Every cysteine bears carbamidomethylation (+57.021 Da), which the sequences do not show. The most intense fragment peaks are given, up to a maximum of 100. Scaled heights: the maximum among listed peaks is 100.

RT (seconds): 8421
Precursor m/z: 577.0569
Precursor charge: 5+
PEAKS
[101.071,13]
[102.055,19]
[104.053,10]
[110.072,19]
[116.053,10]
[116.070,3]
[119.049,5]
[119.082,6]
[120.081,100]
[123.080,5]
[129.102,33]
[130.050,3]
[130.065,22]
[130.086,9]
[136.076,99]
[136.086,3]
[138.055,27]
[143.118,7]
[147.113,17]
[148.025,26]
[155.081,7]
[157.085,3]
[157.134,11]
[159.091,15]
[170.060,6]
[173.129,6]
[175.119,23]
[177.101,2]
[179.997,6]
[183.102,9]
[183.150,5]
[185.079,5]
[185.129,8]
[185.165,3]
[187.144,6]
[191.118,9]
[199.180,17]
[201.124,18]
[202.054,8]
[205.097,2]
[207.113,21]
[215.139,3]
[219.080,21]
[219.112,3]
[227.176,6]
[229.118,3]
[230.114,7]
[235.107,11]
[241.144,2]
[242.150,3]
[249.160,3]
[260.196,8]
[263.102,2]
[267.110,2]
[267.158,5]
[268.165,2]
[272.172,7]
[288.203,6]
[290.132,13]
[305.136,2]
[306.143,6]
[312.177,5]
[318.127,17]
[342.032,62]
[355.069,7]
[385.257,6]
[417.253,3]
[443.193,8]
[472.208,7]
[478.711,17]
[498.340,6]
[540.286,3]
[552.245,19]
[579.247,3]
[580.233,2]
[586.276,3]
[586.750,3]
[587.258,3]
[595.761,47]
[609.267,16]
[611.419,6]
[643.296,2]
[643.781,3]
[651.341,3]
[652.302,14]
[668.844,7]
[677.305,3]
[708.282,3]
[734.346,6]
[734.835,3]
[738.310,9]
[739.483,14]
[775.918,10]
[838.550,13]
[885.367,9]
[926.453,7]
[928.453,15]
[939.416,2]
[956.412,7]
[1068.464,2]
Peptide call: AM[Oxidation]FDSDFKQAEEYLSFAFEHCHR (very high, 99%)
Monoisotopic mass: 2880.2272 Da
Intensity explained: 50%
Species: Homo sapiens
Residues whose order the peaks leave open: A1-M2, F3-A10, E11-Y13
Fragment matches: 101.071: Q immonium, 102.055: E immonium, 104.053: M immonium, 110.072: H immonium, 120.081: F immonium, 136.076: Y immonium, 155.081: b2-CH4SO, 173.129: internal LS-CO, 175.119: y1, 191.118: internal FA-CO, 201.124: internal LS, 207.113: internal SF-CO, 219.080: b2, 219.112: internal FA, 235.107: internal SF, 263.102: internal FD, 267.110: internal EH, 305.136: y4++, 306.143: internal SFA, 312.177: y2, 443.193: y6++, 472.208: y3, 478.711: y7++, 552.245: y8++, 579.247: b10++, 586.750: y9-H2O++, 595.761: y9++, 609.267: y4, 643.296: y10-H2O++, 652.302: y10++, 738.310: y5, 885.367: y6, 956.412: y7

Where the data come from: The sample comes from Homo sapiens. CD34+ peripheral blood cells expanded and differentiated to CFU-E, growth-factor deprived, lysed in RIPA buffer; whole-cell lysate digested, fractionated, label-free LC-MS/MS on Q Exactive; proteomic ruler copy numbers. Digestion was done with trypsin. The peptide ions were fragmented by HCD.